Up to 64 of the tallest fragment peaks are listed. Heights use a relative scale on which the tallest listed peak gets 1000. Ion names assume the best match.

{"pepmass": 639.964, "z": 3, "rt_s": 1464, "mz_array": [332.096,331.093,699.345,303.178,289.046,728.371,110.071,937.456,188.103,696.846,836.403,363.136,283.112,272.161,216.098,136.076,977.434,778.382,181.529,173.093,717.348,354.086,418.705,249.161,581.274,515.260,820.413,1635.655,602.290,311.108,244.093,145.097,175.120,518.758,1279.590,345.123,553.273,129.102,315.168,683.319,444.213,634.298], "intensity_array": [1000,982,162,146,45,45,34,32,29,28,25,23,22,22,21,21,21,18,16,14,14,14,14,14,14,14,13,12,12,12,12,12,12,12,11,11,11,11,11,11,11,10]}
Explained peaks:
* 175.120 = y(1)
* 303.178 = y(2)
* 515.260 = y(4)
* 602.290 = y(5)
* 699.345 = y(6)
* 836.403 = y(7)
* 418.705 = y(7)++
* 937.456 = y(8)
* 518.758 = y(9)++
* 696.846 = y(13)++
* 778.382 = y(14)++
* 216.098 = b(2)
* 363.136 = b(3)
* 345.123 = b(3)-H2O
* 188.103 = a(2)
* 634.298 = precursor-NH3+++
* 244.093 = internal GAD
* 110.071 = imm. H
* 136.076 = imm. Y
Top candidate: NTM(ox)YIGADVTHPSPDQR [99%]
Modified residues: oxidation on M3; Elemental formula: C80H124N24O29S; Explained intensity: 21%; Cleavages seen: 11 of 16

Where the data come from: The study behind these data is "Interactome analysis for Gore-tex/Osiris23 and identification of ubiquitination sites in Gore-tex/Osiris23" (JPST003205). Sample from Drosophila melanogaster. Conditions of this sample: strain: Schneider 2 (S2) cells; material: cultured cells; medium: Sf-900II serum-free medium. Proteins were proteolysed with trypsin.